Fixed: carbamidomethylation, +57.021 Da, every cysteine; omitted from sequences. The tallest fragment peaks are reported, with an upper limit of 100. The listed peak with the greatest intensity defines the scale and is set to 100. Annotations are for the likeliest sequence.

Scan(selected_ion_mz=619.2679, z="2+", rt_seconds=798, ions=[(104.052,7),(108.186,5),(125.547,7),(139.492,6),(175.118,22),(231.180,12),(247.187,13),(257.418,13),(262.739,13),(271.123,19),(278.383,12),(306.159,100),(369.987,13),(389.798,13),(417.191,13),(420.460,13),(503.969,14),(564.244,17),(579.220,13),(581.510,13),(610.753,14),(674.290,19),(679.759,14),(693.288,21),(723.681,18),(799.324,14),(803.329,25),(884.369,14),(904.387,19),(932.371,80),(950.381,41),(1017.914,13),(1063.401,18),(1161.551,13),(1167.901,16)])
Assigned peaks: 306.159 is y2, 932.371 is b7, 950.381 is y7, 803.329 is b6, 175.118 is y1, 693.288 is y5, 271.123 is b2-NH3, 674.290 is b5, 1063.401 is b8, 564.244 is y4, 610.753 is p-NH3^2, 417.191 is b3, 104.052 is imm(M)
Matches:
1) MREQEEEMR | 99%
Mods: none
Chemical formula: C47H80N16O19S2
Theoretical neutral mass: 1236.5227 Da
Error: -1.2 ppm
Matched intensity: 59%
Bond coverage: 7 of 8
Neutral mass: 1236.521 Da

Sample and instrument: Fragmentation = HCD. Origin: chemical peptide synthesis.